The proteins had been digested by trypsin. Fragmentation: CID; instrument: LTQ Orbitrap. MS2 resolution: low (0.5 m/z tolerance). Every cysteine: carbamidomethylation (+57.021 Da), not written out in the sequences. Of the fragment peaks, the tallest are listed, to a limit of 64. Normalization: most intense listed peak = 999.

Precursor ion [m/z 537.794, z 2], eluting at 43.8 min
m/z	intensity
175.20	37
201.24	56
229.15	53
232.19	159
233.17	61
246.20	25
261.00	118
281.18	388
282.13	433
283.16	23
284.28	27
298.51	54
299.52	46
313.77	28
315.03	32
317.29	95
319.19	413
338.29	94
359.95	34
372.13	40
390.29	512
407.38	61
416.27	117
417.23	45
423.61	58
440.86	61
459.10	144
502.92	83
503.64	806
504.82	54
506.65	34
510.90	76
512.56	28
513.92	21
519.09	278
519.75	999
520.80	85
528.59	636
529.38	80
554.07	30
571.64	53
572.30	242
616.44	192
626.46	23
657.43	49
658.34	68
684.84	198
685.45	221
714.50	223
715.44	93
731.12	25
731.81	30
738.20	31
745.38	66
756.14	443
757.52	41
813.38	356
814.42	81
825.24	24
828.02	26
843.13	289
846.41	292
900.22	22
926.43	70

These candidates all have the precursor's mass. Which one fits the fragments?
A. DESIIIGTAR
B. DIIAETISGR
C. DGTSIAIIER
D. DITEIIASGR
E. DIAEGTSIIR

Result: D, DITEIIASGR. Matched b and y fragment ions: 4 for A, 9 for B, 5 for C, 16 for D and 5 for E.

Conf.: 0.99
Peak labels: 175.20 is y_1+; 201.24 is a_2+; 229.15 is b_2+; 232.19 is y_2+; 319.19 is y_3+; 372.13 is y_4-H2O+; 390.29 is y_4+; 459.10 is b_4+; 503.64 is y_5+; 504.82 is y_5+ M+1; 528.59 is parent-H2O++; 572.30 is b_5+; 616.44 is y_6+; 657.43 is a_6+; 685.45 is b_6+; 745.38 is y_7+; 846.41 is y_8+